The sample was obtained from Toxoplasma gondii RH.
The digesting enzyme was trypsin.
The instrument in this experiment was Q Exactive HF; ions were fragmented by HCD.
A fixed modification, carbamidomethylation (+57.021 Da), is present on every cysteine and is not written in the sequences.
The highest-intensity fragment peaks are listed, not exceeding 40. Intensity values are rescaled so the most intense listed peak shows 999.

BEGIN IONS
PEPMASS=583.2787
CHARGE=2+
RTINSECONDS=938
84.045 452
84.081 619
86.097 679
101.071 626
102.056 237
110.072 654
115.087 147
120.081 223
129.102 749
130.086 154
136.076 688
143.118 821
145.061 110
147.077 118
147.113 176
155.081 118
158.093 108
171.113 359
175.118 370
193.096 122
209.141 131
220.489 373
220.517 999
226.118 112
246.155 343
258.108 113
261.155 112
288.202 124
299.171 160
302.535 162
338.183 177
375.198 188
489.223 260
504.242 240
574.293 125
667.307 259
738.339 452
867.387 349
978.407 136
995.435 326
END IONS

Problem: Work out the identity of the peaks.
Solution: immonium E-H2O at 84.045, immonium Q at 101.071, immonium E at 102.056, immonium Y at 136.076, a2 at 143.118, y1-NH3 at 158.093, b2 at 171.113, y1 at 175.118, y2 at 246.155, b3 at 299.171, y3 at 375.198, y8-H2O 2+ at 489.223, y4 at 504.242, y5 at 667.307, y6 at 738.339, y7 at 867.387, y8-NH3 at 978.407, y8 at 995.435

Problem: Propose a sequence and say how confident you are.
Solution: AVQEAYEEAR
Probability correct: 99%

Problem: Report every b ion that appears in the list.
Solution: b2 and b3.

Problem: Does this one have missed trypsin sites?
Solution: No, none.

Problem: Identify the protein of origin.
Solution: Rhoptry neck protein RON5 (TGVEG_311470, A0A125YSX9), residues 379 to 388 (other genes whose proteins hold it: 1).